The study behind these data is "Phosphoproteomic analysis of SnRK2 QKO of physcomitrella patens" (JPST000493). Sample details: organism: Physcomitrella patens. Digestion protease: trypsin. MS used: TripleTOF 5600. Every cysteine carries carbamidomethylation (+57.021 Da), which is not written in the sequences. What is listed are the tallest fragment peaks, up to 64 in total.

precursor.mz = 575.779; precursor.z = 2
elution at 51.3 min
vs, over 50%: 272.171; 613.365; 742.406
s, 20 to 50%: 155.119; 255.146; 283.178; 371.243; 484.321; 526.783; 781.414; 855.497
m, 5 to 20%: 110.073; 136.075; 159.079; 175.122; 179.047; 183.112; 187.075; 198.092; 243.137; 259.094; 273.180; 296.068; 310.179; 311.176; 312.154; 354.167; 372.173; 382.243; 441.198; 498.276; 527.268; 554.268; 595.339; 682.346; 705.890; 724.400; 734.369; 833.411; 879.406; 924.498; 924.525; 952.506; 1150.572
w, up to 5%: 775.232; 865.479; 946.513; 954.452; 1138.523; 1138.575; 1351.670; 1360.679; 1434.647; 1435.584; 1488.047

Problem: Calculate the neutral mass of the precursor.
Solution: Using (m/z − 1.00728) × 2, the mass is 1149.543 Da.

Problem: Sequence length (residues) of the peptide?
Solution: 10 residues.

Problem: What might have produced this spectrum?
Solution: GAS[Phospho]IEELVPR [99%]

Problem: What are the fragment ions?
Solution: 175.12 is y1 | 272.17 is y2 | 371.24 is y3 | 484.32 is y4 | 613.37 is y5 | 742.41 is y6 | 855.50 is y7 | 296.07 is b3 | 255.15 is y2-17 | 724.40 is y6-18 | 924.53 is y8-98 | 498.28 is y9-98^2+ | 311.18 is b4-98 | 682.35 is b7-98 | 781.41 is b8-98 | 526.78 is precursor-98^2+ | 259.09 is EE internal

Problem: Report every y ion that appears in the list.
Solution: y1, y2, y3, y4, y5, y6 and y7.